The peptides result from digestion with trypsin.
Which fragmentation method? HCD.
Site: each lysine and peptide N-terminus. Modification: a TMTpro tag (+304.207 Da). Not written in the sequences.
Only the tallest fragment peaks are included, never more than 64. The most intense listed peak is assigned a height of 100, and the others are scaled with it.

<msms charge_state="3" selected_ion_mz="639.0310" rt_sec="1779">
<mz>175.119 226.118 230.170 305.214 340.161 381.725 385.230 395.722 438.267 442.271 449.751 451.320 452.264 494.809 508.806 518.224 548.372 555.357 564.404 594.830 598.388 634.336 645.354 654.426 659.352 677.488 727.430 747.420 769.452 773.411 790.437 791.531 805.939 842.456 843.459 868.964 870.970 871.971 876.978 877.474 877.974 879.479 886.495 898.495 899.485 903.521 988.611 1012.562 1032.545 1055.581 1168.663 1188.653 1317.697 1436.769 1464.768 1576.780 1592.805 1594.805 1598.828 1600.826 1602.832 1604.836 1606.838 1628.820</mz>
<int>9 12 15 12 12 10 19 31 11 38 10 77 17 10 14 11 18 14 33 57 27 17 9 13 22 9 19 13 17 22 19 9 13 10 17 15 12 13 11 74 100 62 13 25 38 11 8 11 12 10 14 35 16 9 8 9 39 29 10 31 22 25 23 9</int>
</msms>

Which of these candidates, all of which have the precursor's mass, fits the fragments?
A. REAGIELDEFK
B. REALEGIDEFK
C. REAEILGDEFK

Result: C, REAEILGDEFK.

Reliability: 0.99
Annotation: whole tag = 305.214, b4++ = 395.722, y1 = 451.320, b5++ = 452.264, b6++ = 508.806, b8++ = 594.830, y2 = 598.388, b9++ = 659.352, y3 = 727.430, b4-NH3 = 773.411, b4 = 790.437, y4 = 842.456, b5-NH3 = 886.495, y5 = 899.485, b5 = 903.521, y6 = 1012.562, b8 = 1188.653, b9 = 1317.697, y10-H2O = 1436.769, b10 = 1464.768